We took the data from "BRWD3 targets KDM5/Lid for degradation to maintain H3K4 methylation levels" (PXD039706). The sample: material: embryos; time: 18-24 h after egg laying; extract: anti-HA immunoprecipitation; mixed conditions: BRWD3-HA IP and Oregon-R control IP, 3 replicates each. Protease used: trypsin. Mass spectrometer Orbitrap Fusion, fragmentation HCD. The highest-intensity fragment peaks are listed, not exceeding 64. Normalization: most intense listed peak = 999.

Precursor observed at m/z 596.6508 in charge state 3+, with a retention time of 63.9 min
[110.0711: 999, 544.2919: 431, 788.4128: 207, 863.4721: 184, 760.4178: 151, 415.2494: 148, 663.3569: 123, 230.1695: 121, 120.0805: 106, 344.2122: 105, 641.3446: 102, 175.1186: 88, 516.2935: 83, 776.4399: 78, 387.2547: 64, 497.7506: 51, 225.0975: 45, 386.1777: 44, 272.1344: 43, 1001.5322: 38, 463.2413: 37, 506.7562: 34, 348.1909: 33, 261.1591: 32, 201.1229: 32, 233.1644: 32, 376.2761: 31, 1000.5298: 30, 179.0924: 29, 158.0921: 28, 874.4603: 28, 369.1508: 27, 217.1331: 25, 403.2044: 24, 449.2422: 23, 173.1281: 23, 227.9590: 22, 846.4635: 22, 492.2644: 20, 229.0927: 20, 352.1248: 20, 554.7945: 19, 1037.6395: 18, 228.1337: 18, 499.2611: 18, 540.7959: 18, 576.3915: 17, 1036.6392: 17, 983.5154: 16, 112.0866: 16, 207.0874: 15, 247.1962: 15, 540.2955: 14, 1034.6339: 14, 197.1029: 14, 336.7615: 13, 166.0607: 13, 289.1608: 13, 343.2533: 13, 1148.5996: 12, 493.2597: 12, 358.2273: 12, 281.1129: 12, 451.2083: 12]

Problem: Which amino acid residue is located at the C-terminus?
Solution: Arginine, symbol R.

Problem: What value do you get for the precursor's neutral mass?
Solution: A neutral mass of 1786.931 Da follows from (m/z − 1.00728) × 3.

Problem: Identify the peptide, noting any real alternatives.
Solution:
* [TMT6plex]-NAEPFHSIFINNR, probability 99%

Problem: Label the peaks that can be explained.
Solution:
110.0711: immonium H
112.0866: immonium R-NH3
120.0805: immonium F
158.0921: y1-NH3+
173.1281: internal-SI-CO
175.1186: y1+
197.1029: internal-HS-CO
201.1229: internal-SI
207.0874: internal-HS-H2O
225.0975: internal-HS
228.1337: internal-IN
229.0927: internal-NN
230.1695: whole tag
233.1644: internal-IF-CO
261.1591: internal-IF
272.1344: y2-NH3+
289.1608: y2+
344.2122: b1+
348.1909: internal-SIF
386.1777: y3-NH3+
387.2547: a2+
403.2044: y3+
415.2494: b2+
463.2413: b6++
497.7506: b7-H2O++
499.2611: y4-NH3+
506.7562: b7++
516.2935: y4+
544.2919: b3+
641.3446: b4+
663.3569: y5+
760.4178: a5+
776.4399: y6+
788.4128: b5+
863.4721: y7+
1000.5298: y8+
1001.5322: y8+ iso1

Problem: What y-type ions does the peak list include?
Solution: y1, y2, y3, y4, y5, y6, y7 and y8.

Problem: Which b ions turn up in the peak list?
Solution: b1, b2, b3, b4, b5, b6 and b7.